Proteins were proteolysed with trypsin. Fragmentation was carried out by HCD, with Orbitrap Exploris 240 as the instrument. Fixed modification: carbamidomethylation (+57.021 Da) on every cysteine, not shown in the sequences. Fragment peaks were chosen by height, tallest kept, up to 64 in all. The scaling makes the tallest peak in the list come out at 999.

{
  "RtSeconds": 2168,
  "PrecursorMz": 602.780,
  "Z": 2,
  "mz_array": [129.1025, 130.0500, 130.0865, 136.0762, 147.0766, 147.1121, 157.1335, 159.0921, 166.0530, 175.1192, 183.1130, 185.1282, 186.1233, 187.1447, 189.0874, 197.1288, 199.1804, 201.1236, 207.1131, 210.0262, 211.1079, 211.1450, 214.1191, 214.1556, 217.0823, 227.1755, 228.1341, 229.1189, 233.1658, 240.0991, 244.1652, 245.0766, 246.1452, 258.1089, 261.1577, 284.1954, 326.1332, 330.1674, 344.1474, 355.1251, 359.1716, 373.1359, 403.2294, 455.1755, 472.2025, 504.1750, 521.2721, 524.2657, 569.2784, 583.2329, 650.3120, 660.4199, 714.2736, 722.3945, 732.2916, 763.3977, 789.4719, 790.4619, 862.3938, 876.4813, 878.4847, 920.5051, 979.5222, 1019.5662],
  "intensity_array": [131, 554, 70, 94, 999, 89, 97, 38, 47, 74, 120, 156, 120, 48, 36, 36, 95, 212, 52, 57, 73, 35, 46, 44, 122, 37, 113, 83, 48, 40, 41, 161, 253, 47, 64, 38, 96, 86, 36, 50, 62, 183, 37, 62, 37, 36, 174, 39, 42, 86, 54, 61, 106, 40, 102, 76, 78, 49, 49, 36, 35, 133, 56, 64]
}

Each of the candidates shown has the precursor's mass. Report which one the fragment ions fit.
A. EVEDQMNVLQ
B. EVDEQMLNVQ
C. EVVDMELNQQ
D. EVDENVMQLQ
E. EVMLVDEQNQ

Final answer: B, EVDEQMLNVQ. Totals of matched b and y ions: 3 for A, 5 for B, 2 for C, 3 for D and 2 for E.

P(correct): 99%
Assignments: 130.0500 y1-NH3; 147.0766 y1; 186.1233 internal-NV-CO; 201.1236 a2; 211.1079 b2-H2O; 214.1191 internal-NV; 217.0823 internal-DE-CO; 228.1341 y2-H2O; 229.1189 b2; 240.0991 internal-EQ-H2O; 245.0766 internal-DE; 246.1452 y2; 258.1089 internal-EQ; 326.1332 b3-H2O; 344.1474 b3; 355.1251 internal-DEQ-H2O; 373.1359 internal-DEQ; 455.1755 b4-H2O; 472.2025 internal-VDEQ; 504.1750 internal-DEQM; 583.2329 b5-H2O; 714.2736 b6-H2O; 732.2916 b6